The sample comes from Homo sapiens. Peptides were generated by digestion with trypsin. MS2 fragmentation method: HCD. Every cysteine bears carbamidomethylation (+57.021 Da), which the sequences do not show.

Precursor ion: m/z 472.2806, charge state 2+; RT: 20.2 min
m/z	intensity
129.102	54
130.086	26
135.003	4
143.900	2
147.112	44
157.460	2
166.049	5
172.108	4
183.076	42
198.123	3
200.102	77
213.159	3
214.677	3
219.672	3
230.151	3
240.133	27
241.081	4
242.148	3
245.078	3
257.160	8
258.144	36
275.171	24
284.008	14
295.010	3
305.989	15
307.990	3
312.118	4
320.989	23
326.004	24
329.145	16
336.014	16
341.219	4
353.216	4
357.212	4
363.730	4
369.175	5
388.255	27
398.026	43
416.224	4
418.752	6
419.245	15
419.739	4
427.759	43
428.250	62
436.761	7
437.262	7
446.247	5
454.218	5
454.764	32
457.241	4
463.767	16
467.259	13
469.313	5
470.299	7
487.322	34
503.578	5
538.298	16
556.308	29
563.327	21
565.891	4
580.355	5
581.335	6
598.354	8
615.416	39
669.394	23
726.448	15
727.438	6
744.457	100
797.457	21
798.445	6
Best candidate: AQEKVLQK
ID confidence: 0.99
Mods: none | Precursor mass error: -3.4 ppm | Matched intensity: 70% | Bond coverage: 7 of 7 | Order not fixed by the main ion series: none
Fragment matches: y1-H2O at 129.102; y1-NH3 at 130.086; y1 at 147.112; a2 at 172.108; b2-NH3 at 183.076; b2 at 200.102; int VL at 213.159; int LQ at 242.148; y2-H2O at 257.160; y2-NH3 at 258.144; y2 at 275.171; b3-NH3 at 312.118; b3 at 329.145; int VLQ at 341.219; int EKV at 357.212; y6-H2O++ at 363.730; y3 at 388.255; y7-H2O++ at 427.759; y7-NH3++ at 428.250; y7++ at 436.761; y7++ iso1 at 437.262; b4 at 457.241; p-NH3++ at 463.767; y4-H2O at 469.313; y4-NH3 at 470.299; y4 at 487.322; b5-H2O at 538.298; b5 at 556.308; y5 at 615.416; b6 at 669.394; y6-H2O at 726.448; y6-NH3 at 727.438; y6 at 744.457; b7 at 797.457